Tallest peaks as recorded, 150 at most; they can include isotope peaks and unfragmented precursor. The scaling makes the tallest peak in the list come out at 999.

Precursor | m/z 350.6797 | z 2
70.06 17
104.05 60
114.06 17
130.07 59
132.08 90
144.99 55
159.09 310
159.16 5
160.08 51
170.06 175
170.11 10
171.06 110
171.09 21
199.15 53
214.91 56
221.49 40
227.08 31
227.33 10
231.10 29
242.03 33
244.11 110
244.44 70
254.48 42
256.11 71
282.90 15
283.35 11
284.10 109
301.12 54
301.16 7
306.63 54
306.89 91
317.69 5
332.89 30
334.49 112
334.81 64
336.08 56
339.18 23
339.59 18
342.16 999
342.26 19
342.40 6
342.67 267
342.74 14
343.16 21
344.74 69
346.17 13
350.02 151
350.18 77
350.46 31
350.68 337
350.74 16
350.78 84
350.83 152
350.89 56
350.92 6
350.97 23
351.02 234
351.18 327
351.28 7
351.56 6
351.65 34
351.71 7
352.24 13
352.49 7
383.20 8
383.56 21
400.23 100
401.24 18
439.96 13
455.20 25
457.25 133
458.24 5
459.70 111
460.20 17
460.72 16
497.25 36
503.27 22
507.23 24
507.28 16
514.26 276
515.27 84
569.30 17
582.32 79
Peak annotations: 342.16: p-17(2+), 159.09: Imm-W, 342.67: p-17(2+) isotope, 457.25: y5, 244.11: b2, 400.23: y4, 497.25: y6-17, 455.20: b5, 343.16: p-17(2+) 2nd isotope, 383.20: y4-17
Ranking:
1. WGGPGAR - 95%
PTMs: none
Chemical formula: C31H45N11O8
Calculated monoisotopic mass: 699.3453 Da
Precursor mass error: -0.6 ppm
Explained intensity: 33%
Backbone bonds with an ion: 3 of 6
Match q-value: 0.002
Protein: Small ribosomal subunit protein uS9 (rps9P, I3R8A3)
Location: 118-124
Organism: Haloferax mediterranei
Observed mass: 699.345 Da
Stretches of unproven order: W1-G2, P4-G5, A6-R7

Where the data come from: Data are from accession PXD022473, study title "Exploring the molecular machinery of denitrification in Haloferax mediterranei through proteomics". Biological source: Haloferax mediterranei ATCC 33500. Experimental condition: strain: R-4 (ATCC 33500); material: membrane fraction (detergent micelles); genotype: wild type; treatment: anaerobic with 50 mM nitrate (denitrifying); time: 6 days anaerobic incubation; medium: 20% salt water with 0.5% yeast extract; extract: Triton X-100 solubilised membrane proteins; method: reversed-phase peptide LC, positive ESI QTOF, Auto MS/MS. Protein cleavage by trypsin. Frag. method: CID.